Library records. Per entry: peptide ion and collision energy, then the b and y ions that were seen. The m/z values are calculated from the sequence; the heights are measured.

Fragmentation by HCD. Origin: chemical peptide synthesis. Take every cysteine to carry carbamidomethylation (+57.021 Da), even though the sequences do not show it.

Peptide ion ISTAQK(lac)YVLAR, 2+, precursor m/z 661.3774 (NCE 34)
175.119|73 [y1]
201.123|20 [b2]
246.156|27 [y2]
302.171|6 [b3]
359.240|37 [y3]
373.208|3 [b4]
458.309|30 [y4]
475.277|7 [y7^2]
501.267|8 [b5]
510.795|2 [y8^2]
621.372|91 [y5]
821.488|100 [y6]
949.547|84 [y7]
1020.584|63 [y8]
1121.631|49 [y9]
1208.663|50 [y10]

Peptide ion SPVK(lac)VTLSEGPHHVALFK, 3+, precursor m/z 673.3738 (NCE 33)
147.113|100 [y1]
185.092|95 [b2]
284.160|42 [b3]
294.181|88 [y2]
407.265|25 [y3]
426.248|10 [y7^2]
474.774|7 [y8^2]
478.302|26 [y4]
484.277|69 [b4]
503.285|39 [y9^2]
577.371|16 [y5]
583.345|26 [b5]
611.322|47 [y11^2]
667.864|29 [y12^2]
684.393|7 [b6]
714.430|33 [y6]
718.388|89 [y13^2]
721.375|14 [b13^2]
767.922|90 [y14^2]
770.910|6 [b14^2]
806.428|16 [b15^2]
851.489|13 [y7]
862.970|6 [b16^2]
867.981|64 [y15^2]
917.515|30 [y16^2]
948.541|17 [y8]
1005.563|42 [y9]
1134.605|20 [y10]
1221.637|50 [y11]
1334.722|28 [y12]
1435.769|28 [y13]
1441.743|12 [b13]
1534.838|10 [y14]

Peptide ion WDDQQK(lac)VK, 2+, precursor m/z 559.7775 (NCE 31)
147.113|62 [y1]
246.181|28 [y2]
302.114|17 [b2]
417.140|12 [b3]
437.190|1 [b6^2]
446.297|34 [y3]
545.199|3 [b4]
574.356|22 [y4]
673.258|9 [b5]
702.414|25 [y5]
817.441|71 [y6]
873.374|3 [b6]
932.468|100 [y7]

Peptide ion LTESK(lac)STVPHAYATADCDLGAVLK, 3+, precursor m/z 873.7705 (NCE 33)
147.113|75 [y1]
215.139|100 [b2]
244.166|41 [y5^2]
260.197|35 [y2]
359.265|12 [y3]
430.302|12 [y4]
487.324|23 [y5]
600.408|33 [y6]

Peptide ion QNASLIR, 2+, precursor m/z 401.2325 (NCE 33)
175.119|100 [y1]
288.203|38 [y2]
401.178|2 [b4]
401.287|93 [y3]
488.319|3 [y4]
559.356|3 [y5]
627.346|5 [b6]

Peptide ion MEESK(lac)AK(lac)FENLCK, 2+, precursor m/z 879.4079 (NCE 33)
147.113|100 [y1]
261.090|76 [b2]
390.133|44 [b3]
748.318|33 [b6]

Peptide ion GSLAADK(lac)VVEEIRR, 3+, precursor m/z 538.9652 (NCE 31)
145.061|9 [b2]
166.114|1 [y2^2]
175.119|22 [y1]
222.656|1 [y3^2]
258.145|15 [b3]
287.177|1 [y4^2]
329.182|3 [b4]
351.698|2 [y5^2]
358.185|5 [b7^2]
401.233|2 [y6^2]
444.304|2 [y3]
450.767|2 [y7^2]
457.253|1 [b9^2]
550.825|23 [y8^2]
573.347|2 [y4]
608.338|29 [y9^2]
643.857|77 [y10^2]
679.375|100 [y11^2]
702.389|3 [y5]
715.362|4 [b7]
735.917|18 [y12^2]
779.433|2 [y13^2]
801.458|3 [y6]
900.526|1 [y7]
1100.642|1 [y8]

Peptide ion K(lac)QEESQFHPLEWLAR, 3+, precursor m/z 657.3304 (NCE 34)
175.119|21 [y1]
246.156|4 [y2]
329.182|19 [b2]
359.240|2 [y3]
442.753|5 [y7^2]
458.225|5 [b3]
511.283|9 [y8^2]
545.319|10 [y4]
587.267|2 [b4]
674.299|2 [b5]
674.362|9 [y5]
692.362|10 [y11^2]
756.883|7 [y12^2]
787.446|6 [y6]
821.405|25 [y13^2]
884.499|100 [y7]
885.434|4 [y14^2]
949.426|3 [b7]
1021.558|21 [y8]
1168.626|12 [y9]
1383.717|2 [y11]

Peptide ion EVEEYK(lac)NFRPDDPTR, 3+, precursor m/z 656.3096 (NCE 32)
175.119|59 [y1]
229.118|100 [b2]
358.161|36 [b3]
373.219|81 [y3]
428.717|7 [y7^2]
487.203|61 [b4]
488.246|14 [y4]
559.273|27 [y9^2]
659.331|32 [y10^2]
700.326|31 [y6]
740.863|35 [y11^2]
797.855|5 [b12^2]
805.384|31 [y12^2]
869.905|31 [y13^2]
1003.496|2 [y8]

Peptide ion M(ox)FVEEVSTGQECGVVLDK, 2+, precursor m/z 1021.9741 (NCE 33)
147.113|16 [y1]
262.140|26 [y2]
295.111|69 [b2]
375.224|28 [y3]
394.180|100 [b3]
474.292|36 [y4]
523.222|13 [b4]
573.361|5 [y5]
630.382|16 [y6]
652.265|20 [b5]
751.333|7 [b6]
1104.535|3 [y10]

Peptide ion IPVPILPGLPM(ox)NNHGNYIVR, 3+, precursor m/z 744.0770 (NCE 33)
175.119|24 [y1]
211.144|100 [b2]
310.213|14 [b3]
407.265|6 [b4]
665.820|42 [y11^2]
721.399|14 [y6]
750.872|9 [y13^2]
799.399|78 [y14^2]
855.941|21 [y15^2]
858.458|7 [y7]
961.009|11 [y17^2]
1330.632|14 [y11]
1597.790|13 [y14]

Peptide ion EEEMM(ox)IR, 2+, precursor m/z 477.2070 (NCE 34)
175.119|100 [y1]
259.092|12 [b2]
283.643|6 [y4^2]
288.203|69 [y2]
435.238|69 [y3]
566.279|64 [y4]
695.321|55 [y5]
824.364|4 [y6]